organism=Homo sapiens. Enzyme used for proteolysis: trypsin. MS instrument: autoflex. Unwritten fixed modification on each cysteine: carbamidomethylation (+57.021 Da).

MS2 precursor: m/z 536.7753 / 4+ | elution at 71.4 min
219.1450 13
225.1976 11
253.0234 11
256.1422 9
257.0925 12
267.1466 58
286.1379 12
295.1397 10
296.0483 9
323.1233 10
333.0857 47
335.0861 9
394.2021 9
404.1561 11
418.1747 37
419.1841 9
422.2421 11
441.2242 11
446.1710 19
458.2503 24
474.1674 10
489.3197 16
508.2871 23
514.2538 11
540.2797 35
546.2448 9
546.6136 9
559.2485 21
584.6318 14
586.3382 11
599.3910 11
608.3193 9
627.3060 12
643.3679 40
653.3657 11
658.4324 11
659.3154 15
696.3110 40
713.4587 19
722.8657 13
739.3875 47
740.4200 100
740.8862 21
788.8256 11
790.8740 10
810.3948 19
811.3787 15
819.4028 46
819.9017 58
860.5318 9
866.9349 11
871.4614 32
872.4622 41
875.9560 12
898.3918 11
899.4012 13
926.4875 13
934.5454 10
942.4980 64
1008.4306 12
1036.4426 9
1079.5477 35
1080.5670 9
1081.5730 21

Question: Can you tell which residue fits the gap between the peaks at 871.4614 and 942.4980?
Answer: The interval measures 71.0366 and matches alanine (A), residue mass 71.0371.

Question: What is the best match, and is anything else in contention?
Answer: FFVLCGDLIHAMPGKPWR
Assignment confidence: 99%

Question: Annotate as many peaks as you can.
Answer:
267.15,a2
286.14,internal GDL
295.14,b2
333.09,internal CGD
441.22,y3-17
446.17,internal LCGD
458.25,y3
540.28,y9^2
546.61,y14^3
586.34,y4
643.37,y5
653.37,y11^2
739.39,y13^2
740.42,y6
810.39,y14-18^2
819.40,y14^2
819.90,y14^2 iso1
866.93,y15-18^2
871.46,y7
875.96,y15^2
942.50,y8
1079.55,y9